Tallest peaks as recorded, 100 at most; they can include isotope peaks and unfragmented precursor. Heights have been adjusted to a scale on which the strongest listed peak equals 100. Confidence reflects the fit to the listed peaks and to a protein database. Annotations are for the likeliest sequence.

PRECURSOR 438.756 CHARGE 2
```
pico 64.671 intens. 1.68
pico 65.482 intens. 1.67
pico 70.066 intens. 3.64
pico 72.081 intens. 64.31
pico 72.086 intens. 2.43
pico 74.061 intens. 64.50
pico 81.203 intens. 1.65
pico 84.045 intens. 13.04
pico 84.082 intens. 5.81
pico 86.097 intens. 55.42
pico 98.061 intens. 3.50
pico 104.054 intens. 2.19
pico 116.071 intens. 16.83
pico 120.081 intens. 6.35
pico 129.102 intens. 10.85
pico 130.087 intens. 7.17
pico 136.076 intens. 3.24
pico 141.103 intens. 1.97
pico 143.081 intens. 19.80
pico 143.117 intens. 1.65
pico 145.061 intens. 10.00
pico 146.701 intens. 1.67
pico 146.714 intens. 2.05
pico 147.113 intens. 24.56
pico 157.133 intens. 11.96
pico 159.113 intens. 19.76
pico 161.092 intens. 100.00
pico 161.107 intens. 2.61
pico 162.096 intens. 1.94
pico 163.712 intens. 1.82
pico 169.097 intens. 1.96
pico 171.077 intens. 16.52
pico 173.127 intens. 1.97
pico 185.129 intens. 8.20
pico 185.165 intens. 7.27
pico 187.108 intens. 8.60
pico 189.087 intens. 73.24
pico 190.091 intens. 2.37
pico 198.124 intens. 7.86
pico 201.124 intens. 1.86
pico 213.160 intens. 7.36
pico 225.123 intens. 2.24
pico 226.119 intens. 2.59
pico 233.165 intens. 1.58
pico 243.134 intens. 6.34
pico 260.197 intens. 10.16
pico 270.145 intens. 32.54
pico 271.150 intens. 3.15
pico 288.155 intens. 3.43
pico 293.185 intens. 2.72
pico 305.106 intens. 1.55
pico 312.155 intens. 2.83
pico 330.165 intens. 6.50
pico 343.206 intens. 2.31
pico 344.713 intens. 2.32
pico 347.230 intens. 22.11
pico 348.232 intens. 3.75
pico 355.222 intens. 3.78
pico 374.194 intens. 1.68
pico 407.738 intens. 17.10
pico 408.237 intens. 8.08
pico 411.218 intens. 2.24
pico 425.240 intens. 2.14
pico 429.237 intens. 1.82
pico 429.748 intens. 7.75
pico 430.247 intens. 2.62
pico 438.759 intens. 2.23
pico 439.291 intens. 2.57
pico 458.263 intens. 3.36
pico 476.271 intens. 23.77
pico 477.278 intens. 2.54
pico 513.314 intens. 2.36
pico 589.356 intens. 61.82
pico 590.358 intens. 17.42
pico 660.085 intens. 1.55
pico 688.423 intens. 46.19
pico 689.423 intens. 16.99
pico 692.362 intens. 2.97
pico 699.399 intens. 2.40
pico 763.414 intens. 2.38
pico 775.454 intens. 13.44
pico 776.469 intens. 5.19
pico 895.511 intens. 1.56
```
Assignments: [(72.081, "imm. V"), (74.061, "a(1)"), (84.045, "imm. E-H2O"), (84.082, "imm. K-NH3"), (86.097, "imm. L/I"), (129.102, "y(1)-H2O"), (130.087, "y(1)-NH3"), (147.113, "y(1)"), (159.113, "int(SV-CO)"), (161.092, "a(2)"), (162.096, "a(2) isotope"), (169.097, "int(SV-H2O)"), (171.077, "b(2)-H2O"), (173.127, "int(SL-CO)"), (185.165, "int(VL-CO)"), (187.108, "int(SV)"), (189.087, "b(2)"), (190.091, "b(2) isotope"), (201.124, "int(SL)"), (213.160, "int(VL)"), (225.123, "int(LE-H2O)"), (243.134, "int(LE)"), (260.197, "y(2)"), (270.145, "b(3)-H2O"), (271.150, "b(3)-H2O isotope"), (288.155, "b(3)"), (312.155, "int(LES-H2O)"), (330.165, "int(LES)"), (344.713, "y(6)++"), (347.230, "y(3)"), (348.232, "y(3) isotope"), (429.237, "int(SVLE)"), (429.748, "parent-H2O++"), (430.247, "parent-H2O++ isotope"), (458.263, "y(4)-H2O"), (476.271, "y(4)"), (477.278, "y(4) isotope"), (589.356, "y(5)"), (590.358, "y(5) isotope"), (688.423, "y(6)"), (689.423, "y(6) isotope"), (775.454, "y(7)")]
Peptide call: TSVLESLK
How sure: 0.99
PTMs: none
Formula: C38H69N9O14
Protein: alanine transaminase (PSYICH_LOCUS15622, A0A9P0GGT7)
Location: 409-416
Stretches of unproven order: none

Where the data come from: The sample originates from Psylliodes chrysocephalus. The sample: material: whole body, adult females (pool of 4). Enzyme used for proteolysis: trypsin. Acquisition details: instrument Q Exactive, fragmentation HCD.